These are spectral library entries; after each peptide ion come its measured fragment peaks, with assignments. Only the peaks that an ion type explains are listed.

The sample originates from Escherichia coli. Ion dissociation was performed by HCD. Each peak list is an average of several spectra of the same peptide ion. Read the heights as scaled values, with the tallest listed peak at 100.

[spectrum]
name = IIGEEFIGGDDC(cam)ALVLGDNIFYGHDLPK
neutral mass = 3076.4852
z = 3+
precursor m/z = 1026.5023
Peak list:
199.181|100 <a(2)>
1375.666|59 <y(12)>
1488.748|52 <y(13)>
244.166|45 <y(2)>
316.115|44 <GEE internal>
187.072|41 <GE internal>
976.490|39 <y(8)>
227.176|37 <b(2)>
666.357|35 <y(6)>
829.420|27 <y(7)>
689.354|25 <b(6)>
120.081|25 <immonium F>
1587.815|23 <y(14)>
463.183|22 <GEEF internal>
284.197|20 <b(3)>
429.199|19 <IGEE internal>
300.156|19 <IGE internal>
129.102|19 <y(1)-H2O>
136.076|17 <immonium Y>
1203.616|17 <y(10)>
147.113|16 <y(1)>
310.114|16 <GHD internal>
277.119|15 <EF internal>
609.337|14 <y(5)>
1318.642|13 <y(11)>
345.105|12 <GGDD internal>
110.072|12 <immonium H>
357.250|12 <y(3)>
423.198|12 <GHDL internal>
413.240|11 <b(4)>
472.278|11 <y(4)>
542.285|11 <b(5)>
159.077|11 <GE-CO internal>
661.358|10 <a(6)>
185.129|10 <AL internal>
345.160|10 <C(cam)AL internal>
347.102|10 <DC(cam)A internal>
372.190|10 <EFI-H2O internal>
1089.572|10 <y(9)>
366.175|10 <HDL internal>
390.203|8 <EFI internal>
259.092|8 <EE internal>
133.043|8 <immonium C(cam)>
460.186|8 <DC(cam)AL internal>
249.124|8 <EF-CO internal>
226.155|8 <y(2)-H2O>
ID confidence: confident

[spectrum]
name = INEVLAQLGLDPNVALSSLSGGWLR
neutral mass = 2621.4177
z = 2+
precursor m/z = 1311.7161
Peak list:
1456.796|100 <y(14)>
1741.932|46 <y(17)>
1571.824|27 <y(15)>
456.247|21 <b(4)>
357.178|20 <b(3)>
1855.023|18 <y(18)>
1146.631|16 <y(11)>
343.162|15 <NEV internal>
962.508|14 <y(9)>
768.428|12 <b(7)>
675.359|10 <y(6)>
1684.905|10 <y(16)>
2054.108|9 <y(20)>
1075.593|9 <y(10)>
228.135|9 <b(2)>
881.512|9 <b(8)>
244.093|8 <NE internal>
1983.074|8 <y(19)>
640.369|8 <b(6)>
875.476|7 <y(8)>
569.332|7 <b(5)>
751.403|6 <b(7)-NH3>
588.327|6 <y(5)>
439.220|5 <b(4)-NH3>
938.534|5 <b(9)>
1966.046|5 <y(19)-NH3>
1245.697|4 <y(12)>
1439.770|4 <y(14)-NH3>
788.443|4 <y(7)>
864.487|3 <b(8)-NH3>
288.204|3 <y(2)>
426.273|3 <LAQL internal>
200.104|3 <AQ internal>
921.508|3 <b(9)-NH3>
213.160|3 <VL internal>
242.151|2 <QL internal>
325.151|2 <NEV-H2O internal>
531.306|2 <y(4)>
ID confidence: confident

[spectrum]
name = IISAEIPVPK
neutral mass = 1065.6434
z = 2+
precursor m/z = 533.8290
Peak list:
86.097|100 <immonium L/I>
199.180|47 <a(2)>
244.165|23 <y(2)>
440.286|17 <y(4)>
840.482|14 <y(8)>
129.102|11 <y(1)-H2O>
227.175|10 <b(2)>
84.045|9 <immonium E-H2O>
288.119|9 <SAE internal>
147.113|8 <y(1)>
84.081|6 <immonium K-NH3>
102.055|4 <immonium E>
553.370|3 <y(5)>
130.086|3 <y(1)-NH3>
226.155|3 <y(2)-H2O>
ID confidence: confident